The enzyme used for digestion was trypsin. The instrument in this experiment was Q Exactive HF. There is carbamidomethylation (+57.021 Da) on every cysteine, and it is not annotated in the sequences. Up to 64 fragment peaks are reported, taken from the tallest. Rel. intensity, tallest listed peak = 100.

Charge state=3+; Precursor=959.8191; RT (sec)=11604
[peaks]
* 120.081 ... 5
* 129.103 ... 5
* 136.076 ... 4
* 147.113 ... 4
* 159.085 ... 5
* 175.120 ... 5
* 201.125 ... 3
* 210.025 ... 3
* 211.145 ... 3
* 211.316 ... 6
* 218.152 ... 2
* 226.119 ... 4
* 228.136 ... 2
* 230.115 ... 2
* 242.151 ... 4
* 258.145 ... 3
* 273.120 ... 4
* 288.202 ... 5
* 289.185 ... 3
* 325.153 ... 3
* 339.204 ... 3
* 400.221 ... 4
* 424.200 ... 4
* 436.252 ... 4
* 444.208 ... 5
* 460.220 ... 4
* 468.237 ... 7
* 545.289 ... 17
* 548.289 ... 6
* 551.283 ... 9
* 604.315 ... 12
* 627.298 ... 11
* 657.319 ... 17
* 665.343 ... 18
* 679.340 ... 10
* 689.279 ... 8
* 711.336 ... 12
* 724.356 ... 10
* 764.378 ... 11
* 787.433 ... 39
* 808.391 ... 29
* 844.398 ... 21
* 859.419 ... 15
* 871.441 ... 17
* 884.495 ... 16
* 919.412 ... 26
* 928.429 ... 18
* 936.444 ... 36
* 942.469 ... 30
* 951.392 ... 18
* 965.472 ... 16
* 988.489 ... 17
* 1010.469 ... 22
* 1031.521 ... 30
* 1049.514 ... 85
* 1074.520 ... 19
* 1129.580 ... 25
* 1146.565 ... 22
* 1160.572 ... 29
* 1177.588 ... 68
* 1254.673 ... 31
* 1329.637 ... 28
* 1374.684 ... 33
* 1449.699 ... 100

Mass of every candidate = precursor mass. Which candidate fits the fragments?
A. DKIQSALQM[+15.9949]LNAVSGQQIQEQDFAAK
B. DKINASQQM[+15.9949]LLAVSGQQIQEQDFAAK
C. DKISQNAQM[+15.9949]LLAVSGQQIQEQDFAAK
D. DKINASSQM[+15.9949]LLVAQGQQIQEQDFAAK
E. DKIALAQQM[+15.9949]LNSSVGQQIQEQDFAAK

(A)

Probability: 0.99
Annotation:
120.081: immonium F
129.103: y1-H2O+
147.113: y1+
201.125: y2-NH3+
218.152: y2+
226.119: b2-H2O+
228.136: int LN
242.151: int IQ
258.145: int AVS
273.120: int SGQ
289.185: y3+
339.204: b3-H2O+
400.221: int IQSA
436.252: y4+
460.220: y8-NH3++
468.237: b4-NH3+
551.283: y5+
665.343: b12++
679.340: y6+
808.391: y7+
884.495: b8+
919.412: y8-NH3+
936.444: y8+
988.489: y18-H2O++
1031.521: b9+
1049.514: y9+
1160.572: y10-NH3+
1177.588: y10+
1449.699: y13+